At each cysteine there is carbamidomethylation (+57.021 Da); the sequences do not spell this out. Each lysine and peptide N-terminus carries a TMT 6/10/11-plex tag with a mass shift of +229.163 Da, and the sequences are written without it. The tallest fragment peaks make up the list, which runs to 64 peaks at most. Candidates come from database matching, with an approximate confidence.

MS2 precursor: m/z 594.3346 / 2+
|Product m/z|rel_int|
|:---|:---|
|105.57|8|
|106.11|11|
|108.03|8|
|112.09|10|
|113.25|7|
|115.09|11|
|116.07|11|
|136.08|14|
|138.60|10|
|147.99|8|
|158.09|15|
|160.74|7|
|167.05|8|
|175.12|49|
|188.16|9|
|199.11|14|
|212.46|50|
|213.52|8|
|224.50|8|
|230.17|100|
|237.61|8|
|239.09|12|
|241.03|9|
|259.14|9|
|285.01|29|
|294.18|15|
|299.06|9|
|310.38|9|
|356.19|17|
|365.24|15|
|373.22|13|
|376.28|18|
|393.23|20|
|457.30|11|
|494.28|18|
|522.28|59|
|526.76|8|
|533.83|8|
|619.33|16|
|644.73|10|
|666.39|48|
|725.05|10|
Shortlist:
  YEPPVPTR, probability 98%
PTMs: only the fixed ones | Formula: C52[13C]4H87N12[15N]O15 | Theoretical neutral mass: 1186.6549 Da | Error: -0.2 ppm | Bonds covered: 5 of 7 | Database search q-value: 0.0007 | From protein: 26S proteasome regulatory subunit 4 (PSMC1, P62191) | Organism: Homo sapiens | Measured neutral mass: 1186.655 Da
Explained peaks: 175.12: y(1), 373.22: y(3), 666.39: y(6), 393.23: b(1), 522.28: b(2), 619.33: b(3), 158.09: y(1)-NH3, 259.14: y(2)-NH3, 356.19: y(3)-NH3, 365.24: a(1), 494.28: a(2), 294.18: PPV internal, 112.09: immonium R-NH3, 136.08: immonium Y, 230.17: whole tag

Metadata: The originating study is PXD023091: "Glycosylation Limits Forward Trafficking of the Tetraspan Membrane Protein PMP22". The analysed material came from Homo sapiens. The proteins were cleaved with trypsin. Peptides were fragmented with HCD.